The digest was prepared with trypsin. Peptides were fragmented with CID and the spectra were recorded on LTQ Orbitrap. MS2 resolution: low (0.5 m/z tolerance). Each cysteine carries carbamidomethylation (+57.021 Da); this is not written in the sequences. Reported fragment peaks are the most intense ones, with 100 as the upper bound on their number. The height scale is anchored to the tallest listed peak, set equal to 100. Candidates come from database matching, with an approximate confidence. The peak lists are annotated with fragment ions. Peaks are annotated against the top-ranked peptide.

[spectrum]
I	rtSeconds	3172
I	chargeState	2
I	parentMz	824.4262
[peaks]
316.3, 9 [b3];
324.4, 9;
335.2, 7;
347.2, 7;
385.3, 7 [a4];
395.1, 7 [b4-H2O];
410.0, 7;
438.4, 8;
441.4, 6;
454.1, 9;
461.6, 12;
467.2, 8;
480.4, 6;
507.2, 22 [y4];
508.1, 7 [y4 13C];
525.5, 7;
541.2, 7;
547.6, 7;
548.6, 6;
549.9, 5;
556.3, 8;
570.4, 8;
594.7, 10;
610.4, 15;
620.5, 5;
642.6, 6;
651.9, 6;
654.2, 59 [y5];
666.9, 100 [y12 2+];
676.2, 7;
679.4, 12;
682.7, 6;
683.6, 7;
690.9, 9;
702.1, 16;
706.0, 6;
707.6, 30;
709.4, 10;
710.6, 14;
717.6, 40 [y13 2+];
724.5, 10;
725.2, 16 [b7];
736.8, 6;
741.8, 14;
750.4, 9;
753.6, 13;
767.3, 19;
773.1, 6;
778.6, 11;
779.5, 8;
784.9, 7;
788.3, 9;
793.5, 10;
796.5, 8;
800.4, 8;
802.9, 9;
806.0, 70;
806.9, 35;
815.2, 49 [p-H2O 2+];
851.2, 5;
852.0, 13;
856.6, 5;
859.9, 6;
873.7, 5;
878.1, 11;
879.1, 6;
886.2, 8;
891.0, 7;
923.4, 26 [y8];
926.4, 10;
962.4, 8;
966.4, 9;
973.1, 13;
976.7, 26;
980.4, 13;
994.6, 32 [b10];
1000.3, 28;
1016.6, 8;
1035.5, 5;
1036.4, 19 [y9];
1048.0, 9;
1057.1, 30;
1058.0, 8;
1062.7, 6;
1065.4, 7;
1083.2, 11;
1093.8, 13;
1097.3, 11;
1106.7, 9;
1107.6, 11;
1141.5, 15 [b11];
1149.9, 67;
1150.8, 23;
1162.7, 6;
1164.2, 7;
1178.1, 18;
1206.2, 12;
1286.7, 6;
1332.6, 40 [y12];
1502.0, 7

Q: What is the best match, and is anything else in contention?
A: DVTPAQIVAVFDNMK
Conf.: fairly confident, 95%
Could also be: none